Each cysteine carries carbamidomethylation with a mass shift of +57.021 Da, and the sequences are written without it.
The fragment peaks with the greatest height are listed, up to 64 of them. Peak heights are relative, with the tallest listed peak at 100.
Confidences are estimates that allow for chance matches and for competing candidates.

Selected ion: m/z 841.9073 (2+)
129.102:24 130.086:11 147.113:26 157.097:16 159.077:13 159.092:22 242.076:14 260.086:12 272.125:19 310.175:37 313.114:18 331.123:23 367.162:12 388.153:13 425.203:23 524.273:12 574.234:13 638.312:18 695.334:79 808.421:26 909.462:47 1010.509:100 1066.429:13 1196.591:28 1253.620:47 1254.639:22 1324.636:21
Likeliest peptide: VGDSAGWTTIGNVDYK - 99%
Modified residues: none
Precursor error: +3.1 ppm
Matched intensity: 87%
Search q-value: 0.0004
Measured neutral mass: 1681.800 Da
Annotated peaks: 129.102 [a2], 130.086 [y1-NH3], 147.113 [y1], 157.097 [b2], 159.077 [internal SA], 159.092 [immonium W], 242.076 [internal GDS-H2O], 260.086 [internal GDS], 272.125 [b3], 310.175 [y2], 331.123 [internal GDSA], 425.203 [y3], 524.273 [y4], 638.312 [y5], 695.334 [y6], 808.421 [y7], 909.462 [y8], 1010.509 [y9], 1196.591 [y10], 1253.620 [y11], 1324.636 [y12]

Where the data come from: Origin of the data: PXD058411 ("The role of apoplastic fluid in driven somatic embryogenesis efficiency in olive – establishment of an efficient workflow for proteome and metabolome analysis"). Species of origin: Olea europaea subsp. europaea. Sample details: strain: cultivar Galega vulgar, embryogenic line; material: conditioned culture medium (secretome). Digestion protease: trypsin. The peptides were measured on Orbitrap Exploris 240.